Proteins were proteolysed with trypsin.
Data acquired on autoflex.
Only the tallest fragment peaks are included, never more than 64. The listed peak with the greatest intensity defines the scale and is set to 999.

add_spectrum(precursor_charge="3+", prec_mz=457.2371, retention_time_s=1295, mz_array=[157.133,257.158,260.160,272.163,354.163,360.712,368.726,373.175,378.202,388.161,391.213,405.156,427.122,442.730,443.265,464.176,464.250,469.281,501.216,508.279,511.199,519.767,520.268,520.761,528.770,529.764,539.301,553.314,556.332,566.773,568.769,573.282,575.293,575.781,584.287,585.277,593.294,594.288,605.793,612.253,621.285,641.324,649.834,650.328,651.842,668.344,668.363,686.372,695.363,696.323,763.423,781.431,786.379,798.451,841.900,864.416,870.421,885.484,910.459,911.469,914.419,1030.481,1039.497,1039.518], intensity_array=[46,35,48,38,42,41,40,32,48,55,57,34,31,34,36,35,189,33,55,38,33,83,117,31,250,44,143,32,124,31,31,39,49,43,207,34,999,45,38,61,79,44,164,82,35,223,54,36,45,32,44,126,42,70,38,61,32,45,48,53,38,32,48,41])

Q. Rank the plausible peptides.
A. ALEEELEQRPR
Match confidence: confident
Also possible: n/a

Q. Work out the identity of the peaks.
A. {"157.133": "a2", "391.213": "y6-NH3^2", "464.250": "y7^2", "501.216": "internal-LEEE", "519.767": "y8-H2O^2", "528.770": "y8^2", "539.301": "y4-NH3", "556.332": "y4", "584.287": "y9-H2O^2", "593.294": "y9^2", "641.324": "y10-NH3^2", "649.834": "y10^2", "668.344": "y5-NH3", "781.431": "y6-NH3", "798.451": "y6", "910.459": "y7-NH3", "911.469": "y7-NH3 isotope", "1039.518": "y8-NH3"}